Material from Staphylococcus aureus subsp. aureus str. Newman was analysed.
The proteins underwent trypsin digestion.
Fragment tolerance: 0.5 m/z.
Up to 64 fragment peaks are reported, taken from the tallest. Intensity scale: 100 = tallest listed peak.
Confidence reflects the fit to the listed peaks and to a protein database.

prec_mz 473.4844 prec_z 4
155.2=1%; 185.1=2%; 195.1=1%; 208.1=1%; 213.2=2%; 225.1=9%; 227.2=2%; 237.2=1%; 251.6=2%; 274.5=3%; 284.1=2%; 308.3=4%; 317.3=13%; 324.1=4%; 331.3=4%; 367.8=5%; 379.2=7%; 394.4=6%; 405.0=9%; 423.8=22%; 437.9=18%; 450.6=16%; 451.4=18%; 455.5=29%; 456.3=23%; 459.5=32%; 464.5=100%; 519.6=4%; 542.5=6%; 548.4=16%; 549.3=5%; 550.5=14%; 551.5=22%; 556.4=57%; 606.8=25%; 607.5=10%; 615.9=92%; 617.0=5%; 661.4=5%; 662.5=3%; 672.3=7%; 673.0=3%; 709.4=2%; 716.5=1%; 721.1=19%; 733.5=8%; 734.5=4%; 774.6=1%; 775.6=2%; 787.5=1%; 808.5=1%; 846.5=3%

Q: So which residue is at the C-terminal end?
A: Lysine [K].

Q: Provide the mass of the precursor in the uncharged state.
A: 1889.908 Da, obtained as 4 × (m/z − 1.00728).

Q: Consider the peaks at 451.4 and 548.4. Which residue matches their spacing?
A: The gap is 97.0, which matches proline (P), residue mass 97.1.

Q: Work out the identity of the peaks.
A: 551.5 (y9²⁺); 615.9 (y10²⁺ +E); 721.1 (y12²⁺ +PI); 556.4 (y14³⁺ +PE); 225.1 (b2 +SH); 451.4 (b4 +PE); 548.4 (b5 +P); 661.4 (b6 +I); 331.3 (b6²⁺); 549.3 (b5 M+1)

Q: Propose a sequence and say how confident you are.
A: SHPEPIEDNDK(+8.01)HDTIK(+8.01)
Posterior probability: 0.99
Alternative assignments: none

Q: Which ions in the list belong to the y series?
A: y9, y10, y12 and y14.

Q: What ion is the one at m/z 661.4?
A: Assignment for m/z 661.4: b6, i.e. the first 6 residues (SHPEPI), charge 1+.

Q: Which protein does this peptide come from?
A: Elastin-binding protein EbpS (ebpS, A6QH29), residues 128 to 143.

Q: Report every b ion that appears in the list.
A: b2, b4, b5 and b6.